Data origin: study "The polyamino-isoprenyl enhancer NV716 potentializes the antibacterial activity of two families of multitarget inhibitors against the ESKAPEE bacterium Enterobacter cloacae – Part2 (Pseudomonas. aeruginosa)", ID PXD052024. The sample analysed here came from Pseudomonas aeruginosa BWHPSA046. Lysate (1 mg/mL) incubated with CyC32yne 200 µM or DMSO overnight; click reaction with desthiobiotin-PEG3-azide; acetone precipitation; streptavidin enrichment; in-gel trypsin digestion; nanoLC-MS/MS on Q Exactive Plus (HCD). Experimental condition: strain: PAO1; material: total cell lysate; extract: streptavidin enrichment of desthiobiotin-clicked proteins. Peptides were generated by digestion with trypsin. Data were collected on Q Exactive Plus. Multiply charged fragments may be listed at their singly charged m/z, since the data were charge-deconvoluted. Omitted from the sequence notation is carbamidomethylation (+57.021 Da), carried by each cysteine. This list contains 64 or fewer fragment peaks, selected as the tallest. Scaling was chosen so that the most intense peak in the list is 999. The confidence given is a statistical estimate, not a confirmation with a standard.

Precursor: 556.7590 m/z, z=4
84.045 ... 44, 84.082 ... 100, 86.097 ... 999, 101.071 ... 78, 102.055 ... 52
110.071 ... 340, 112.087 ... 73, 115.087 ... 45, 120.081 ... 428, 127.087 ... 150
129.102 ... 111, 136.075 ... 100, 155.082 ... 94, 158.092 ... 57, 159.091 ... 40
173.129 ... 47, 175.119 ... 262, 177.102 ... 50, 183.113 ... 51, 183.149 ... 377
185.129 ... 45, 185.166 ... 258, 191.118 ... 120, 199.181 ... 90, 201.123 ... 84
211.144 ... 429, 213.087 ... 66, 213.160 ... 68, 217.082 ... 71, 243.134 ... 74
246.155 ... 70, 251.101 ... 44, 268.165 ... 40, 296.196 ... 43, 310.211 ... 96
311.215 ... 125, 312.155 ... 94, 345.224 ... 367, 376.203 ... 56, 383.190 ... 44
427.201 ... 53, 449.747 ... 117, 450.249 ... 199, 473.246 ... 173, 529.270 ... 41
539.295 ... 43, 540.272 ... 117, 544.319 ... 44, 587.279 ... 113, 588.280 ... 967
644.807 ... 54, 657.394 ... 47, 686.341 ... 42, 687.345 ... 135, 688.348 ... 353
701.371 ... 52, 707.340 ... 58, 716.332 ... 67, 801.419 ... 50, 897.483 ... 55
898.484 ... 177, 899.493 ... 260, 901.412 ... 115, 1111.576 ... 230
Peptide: AFPGFDSDVHGLQHQDGPSGR (0.90)
Modified residues: none
Chemical formula: C96H138N30O32
Matched intensity: 40%
Cleavages seen: 6 of 20
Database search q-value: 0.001
Protein: Lysine decarboxylase LdcA (ldcA, Q9I2S7)
Organism: Pseudomonas aeruginosa
Residues the ladder does not order: A1-V9, H10-Q13, G17-G20
Fragment annotation: 175.12 [y1]; 473.25 [y5]; 588.28 [y6]; 716.33 [y7]; 427.20 [y8^2]; 644.81 [y12^2]; 158.09 [y1-NH3]; 191.12 [a2]; 84.05 [imm(Q-NH3)]; 86.10 [imm(L/I)]; 101.07 [imm(Q)]; 110.07 [imm(H)]; 112.09 [imm(R-NH3)]; 120.08 [imm(F)]